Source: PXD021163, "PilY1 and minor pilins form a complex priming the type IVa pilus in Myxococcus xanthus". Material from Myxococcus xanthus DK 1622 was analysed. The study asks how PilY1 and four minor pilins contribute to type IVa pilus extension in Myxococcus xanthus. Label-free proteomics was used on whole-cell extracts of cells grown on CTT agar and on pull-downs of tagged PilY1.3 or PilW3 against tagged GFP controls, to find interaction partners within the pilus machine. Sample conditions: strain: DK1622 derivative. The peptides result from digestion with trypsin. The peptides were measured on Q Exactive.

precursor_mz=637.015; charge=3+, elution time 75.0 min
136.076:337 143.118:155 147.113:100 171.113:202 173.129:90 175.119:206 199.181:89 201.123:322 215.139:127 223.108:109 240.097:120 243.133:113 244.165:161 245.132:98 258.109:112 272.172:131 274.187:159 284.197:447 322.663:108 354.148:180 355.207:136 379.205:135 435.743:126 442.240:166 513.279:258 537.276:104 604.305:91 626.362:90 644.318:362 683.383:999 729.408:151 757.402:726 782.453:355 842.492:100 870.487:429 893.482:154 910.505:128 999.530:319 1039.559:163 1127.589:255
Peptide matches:
1) ERVMQLLEQVGLASHAK (confidence 0.99)
Calculated monoisotopic mass: 1908.0251 Da; Intensity explained: 74%; Source protein: ABC transporter, ATP-binding protein (MXAN_2430, Q1D9M3); Location: 130-146; Residues the ladder does not order: E1-Q5, H15-A16
Labelled peaks: 143.12 is int GL-CO, 147.11 is y1, 171.11 is int GL, 201.12 is y2-NH3, 215.14 is int LE-CO, 240.10 is int EQ-H2O, 243.13 is int LE, 258.11 is int EQ, 322.66 is b5²⁺, 355.21 is y3, 379.21 is b6²⁺, 435.74 is b7²⁺, 442.24 is y4, 513.28 is y5, 626.36 is y6, 644.32 is b5, 683.38 is y7, 729.41 is a6, 757.40 is b6, 782.45 is y8, 842.49 is a7, 870.49 is b7, 893.48 is y9-NH3, 910.51 is y9, 999.53 is b8, 1039.56 is y10, 1127.59 is b9